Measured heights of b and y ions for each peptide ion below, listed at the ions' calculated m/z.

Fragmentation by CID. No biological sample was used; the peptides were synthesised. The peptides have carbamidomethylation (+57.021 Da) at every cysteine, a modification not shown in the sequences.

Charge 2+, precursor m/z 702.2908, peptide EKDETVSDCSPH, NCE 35
253.130 43 y(2)
258.145 5 b(2)
340.162 14 y(3)
373.172 11 b(3)
401.163 3 y(7)^2+
500.192 100 y(4)
502.214 10 b(4)
532.714 2 b(9)^2+
573.722 3 y(10)^2+
603.262 7 b(5)
615.219 44 y(5)
624.756 1 b(11)^2+
637.770 28 y(11)^2+
789.362 12 b(7)
801.320 72 y(7)
902.367 59 y(8)
904.389 52 b(8)
1031.410 27 y(9)
1064.420 7 b(9)
1146.437 59 y(10)
1151.452 16 b(10)
1248.505 7 b(11)

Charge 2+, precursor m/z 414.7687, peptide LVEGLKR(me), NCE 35
189.135 5 y(1)
213.160 26 b(2)
244.171 16 y(4)^2+
308.692 43 y(5)^2+
317.230 6 y(2)
320.705 1 b(6)^2+
342.202 4 b(3)
358.227 47 y(6)^2+
399.224 6 b(4)
430.314 2 y(3)
487.335 48 y(4)
512.308 5 b(5)
616.378 100 y(5)
640.403 1 b(6)
715.446 8 y(6)

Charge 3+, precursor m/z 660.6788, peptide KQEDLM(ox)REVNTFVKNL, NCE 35
246.145 10 y(2)
361.216 3 y(6)^2+
374.240 8 y(3)
386.203 2 b(3)
459.229 2 b(7)^2+
473.308 4 y(4)
501.230 10 b(4)
523.750 2 b(8)^2+
573.285 9 b(9)^2+
610.343 2 y(10)^2+
614.314 2 b(5)
620.377 3 y(5)
630.306 5 b(10)^2+
680.830 6 b(11)^2+
683.861 1 y(11)^2+
721.424 2 y(6)
740.403 15 y(12)^2+
754.364 34 b(12)^2+
761.350 2 b(6)
797.917 8 y(13)^2+
803.898 100 b(13)^2+
835.467 11 y(7)
862.438 20 y(14)^2+
867.946 75 b(14)^2+
917.451 22 b(7)
924.967 5 b(15)^2+
926.467 57 y(15)^2+
934.536 2 y(8)
1145.562 2 b(9)

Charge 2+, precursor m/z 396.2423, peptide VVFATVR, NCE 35
199.144 34 b(2)
274.187 1 y(2)
297.174 6 y(5)^2+
346.213 5 b(3)
375.235 4 y(3)
417.250 2 b(4)
446.272 7 y(4)
593.341 100 y(5)

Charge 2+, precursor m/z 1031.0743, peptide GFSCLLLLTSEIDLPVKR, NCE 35
452.160 2 b(4)
499.335 33 y(4)
565.244 4 b(5)
612.419 72 y(5)
678.328 11 b(6)
692.414 4 y(12)^2+
727.446 33 y(6)
748.956 7 y(13)^2+
791.412 24 b(7)
805.498 7 y(14)^2+
840.530 26 y(7)
885.513 15 y(15)^2+
904.496 22 b(8)
929.029 15 y(16)^2+
944.018 7 b(17)^2+
969.573 43 y(8)
1002.564 35 y(17)^2+
1005.544 17 b(9)
1056.605 52 y(9)
1092.576 4 b(10)
1157.652 100 y(10)
1221.618 7 b(11)
1270.737 61 y(11)
1334.702 4 b(12)
1383.821 54 y(12)
1449.729 13 b(13)
1496.905 20 y(13)
1562.813 7 b(14)
1609.989 4 y(14)
1659.866 2 b(15)
1887.030 4 b(17)

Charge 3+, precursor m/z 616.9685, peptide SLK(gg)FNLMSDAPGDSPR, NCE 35
201.123 3 b(2)
272.172 6 y(2)
314.656 52 y(6)^2+
350.175 6 y(7)^2+
359.204 15 y(3)
407.688 3 y(8)^2+
409.232 1 b(6)^2+
443.261 13 b(3)
451.204 6 y(9)^2+
474.231 11 y(4)
516.724 11 y(10)^2+
518.268 7 b(8)^2+
531.252 15 y(5)
573.266 19 y(11)^2+
575.782 15 b(9)^2+
590.330 9 b(4)
628.305 100 y(6)
630.288 4 y(12)^2+
659.827 4 b(11)^2+
688.337 7 b(12)^2+
699.342 9 y(7)
703.822 6 y(13)^2+
704.373 7 b(5)
745.851 12 b(13)^2+
789.367 6 b(14)^2+
814.369 9 y(8)
817.457 15 b(6)
824.891 25 y(14)^2+
837.893 2 b(15)^2+
881.433 1 y(15)^2+
901.401 18 y(9)
948.497 7 b(7)
1032.442 1 y(10)
1035.529 1 b(8)
1150.556 2 b(9)
1221.593 11 b(10)

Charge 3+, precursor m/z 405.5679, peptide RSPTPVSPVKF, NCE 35
166.086 17 y(1)
197.128 2 y(3)^2+
221.624 5 b(4)^2+
244.140 2 b(2)
245.655 25 y(4)^2+
270.150 47 b(5)^2+
289.171 70 y(5)^2+
294.181 3 y(2)
319.685 73 b(6)^2+
338.705 2 y(6)^2+
341.193 11 b(3)
363.201 79 b(7)^2+
387.231 79 y(7)^2+
393.250 27 y(3)
411.727 2 b(8)^2+
442.241 52 b(4)
461.261 3 b(9)^2+
490.302 59 y(4)
525.309 23 b(10)^2+
577.334 100 y(5)
638.362 31 b(6)
676.403 7 y(6)
725.394 8 b(7)
773.456 5 y(7)

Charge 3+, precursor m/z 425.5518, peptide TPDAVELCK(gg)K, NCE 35
147.113 4 y(1)
199.108 9 b(2)
275.144 20 y(3)^2+
314.135 5 b(3)
331.686 55 y(4)^2+
385.172 20 b(4)
389.251 34 y(2)
396.208 8 y(5)^2+
445.742 10 y(6)^2+
481.260 13 y(7)^2+
484.240 38 b(5)
538.774 39 y(8)^2+
549.281 95 y(3)
564.771 3 b(9)^2+
587.300 31 y(9)^2+
613.283 100 b(6)
662.365 30 y(4)
726.367 11 b(7)
791.408 7 y(5)
886.398 1 b(8)

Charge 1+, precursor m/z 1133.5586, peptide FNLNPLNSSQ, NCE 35
435.183 1 y(4)
489.246 3 b(4)
586.298 2 b(5)
645.320 100 y(6)
699.382 12 b(6)
759.363 14 y(7)
813.425 25 b(7)
872.447 8 y(8)
900.457 27 b(8)
986.490 1 y(9)
987.489 27 b(9)

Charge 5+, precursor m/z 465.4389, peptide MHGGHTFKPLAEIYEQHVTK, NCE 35
147.113 4 y(1)
242.648 13 y(4)^2+
248.160 15 y(2)
260.608 17 b(5)^2+
269.107 54 b(2)
302.156 7 y(7)^3+
306.677 28 y(5)^2+
311.132 7 b(6)^2+
339.850 7 y(8)^3+
347.229 17 y(3)
369.524 4 b(10)^3+
371.198 11 y(6)^2+
383.150 4 b(4)
384.666 4 b(7)^2+
393.203 11 b(11)^3+
406.544 7 y(10)^3+
436.217 100 b(12)^3+
444.238 9 y(11)^3+
448.713 46 b(8)^2+
452.730 91 y(7)^2+
473.912 11 b(13)^3+
476.589 20 y(12)^3+
484.288 28 y(4)
509.272 43 y(8)^2+
519.287 9 y(13)^3+
520.208 24 b(5)
528.266 15 b(14)^3+
553.782 7 b(10)^2+
568.310 13 y(14)^3+
571.280 28 b(15)^3+
573.793 24 y(9)^2+
589.300 11 b(11)^2+
601.993 61 y(15)^3+
609.312 24 y(10)^2+
612.346 13 y(5)
613.966 4 b(16)^3+
621.256 2 b(6)
653.822 46 b(12)^2+
665.854 4 y(11)^2+
685.693 4 y(18)^3+
692.676 4 b(18)^3+
710.364 28 b(13)^2+
714.380 26 y(12)^2+
726.358 7 b(19)^3+
741.389 15 y(6)
768.325 4 b(7)
778.428 9 y(13)^2+
791.895 11 b(14)^2+
856.417 4 b(15)^2+
904.452 13 y(7)

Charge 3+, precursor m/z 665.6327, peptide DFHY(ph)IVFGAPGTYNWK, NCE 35
333.192 1 y(2)
433.214 100 y(7)^2+
447.235 1 y(3)
468.732 4 y(8)^2+
497.243 5 y(9)^2+
501.710 6 b(7)^2+
530.220 8 b(8)^2+
565.739 55 b(9)^2+
570.777 5 y(10)^2+
610.298 5 y(4)
614.265 6 b(10)^2+
620.311 2 y(11)^2+
643.191 6 b(4)
693.300 4 b(12)^2+
711.346 4 y(5)
768.367 8 y(6)
774.832 2 b(13)^2+
831.853 2 b(14)^2+
855.344 8 b(6)
865.420 70 y(7)
866.898 17 y(14)^2+
924.893 4 b(15)^2+
936.457 2 y(8)
993.479 4 y(9)
1002.412 4 b(7)
1059.434 4 b(8)
1130.471 39 b(9)

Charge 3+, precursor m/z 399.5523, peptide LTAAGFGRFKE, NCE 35
215.139 10 b(2)
387.716 1 b(8)^2+
420.722 4 y(7)^2+
456.240 10 y(8)^2+
491.759 100 y(9)^2+
542.283 17 y(10)^2+